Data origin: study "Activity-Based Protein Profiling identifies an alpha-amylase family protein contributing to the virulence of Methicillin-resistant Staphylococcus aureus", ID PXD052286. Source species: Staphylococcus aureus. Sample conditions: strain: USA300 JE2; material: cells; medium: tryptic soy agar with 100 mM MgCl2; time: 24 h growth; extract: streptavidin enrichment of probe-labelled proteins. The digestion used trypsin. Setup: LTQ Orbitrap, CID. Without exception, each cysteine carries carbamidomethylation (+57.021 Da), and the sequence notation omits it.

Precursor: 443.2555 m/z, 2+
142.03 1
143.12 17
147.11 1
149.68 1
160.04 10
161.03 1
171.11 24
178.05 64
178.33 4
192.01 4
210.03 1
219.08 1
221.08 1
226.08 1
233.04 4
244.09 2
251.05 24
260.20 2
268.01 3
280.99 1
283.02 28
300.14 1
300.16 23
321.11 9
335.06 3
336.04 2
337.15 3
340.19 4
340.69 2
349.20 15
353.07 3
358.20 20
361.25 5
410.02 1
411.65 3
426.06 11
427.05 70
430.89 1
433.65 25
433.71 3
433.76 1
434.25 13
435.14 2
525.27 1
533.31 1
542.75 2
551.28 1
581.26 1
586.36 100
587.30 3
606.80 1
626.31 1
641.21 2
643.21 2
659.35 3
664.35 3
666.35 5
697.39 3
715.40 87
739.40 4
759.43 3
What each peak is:
| m/z | ion |
|---|---|
| 147.11 | y1 |
| 260.20 | y2 |
| 361.25 | y3 |
| 586.36 | y5 |
| 715.40 | y6 |
| 358.20 | y6 2+ |
| 171.11 | b2 |
| 300.16 | b3 |
| 525.27 | b5 |
| 626.31 | b6 |
| 739.40 | b7 |
| 697.39 | y6-H2O |
| 349.20 | y6-H2O 2+ |
| 143.12 | a2 |
| 434.25 | precursor-H2O 2+ |
Shortlist:
1. GIEPQTLK - fairly confident
Mods: none; Calculated mass: 884.4967 Da; Intensity explained: 49%; Bonds covered: 5 of 7; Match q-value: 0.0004; Protein's organism: Staphylococcus aureus; Neutral mass: 884.496 Da; Order not shown by the fragments: G1-I2, P4-Q5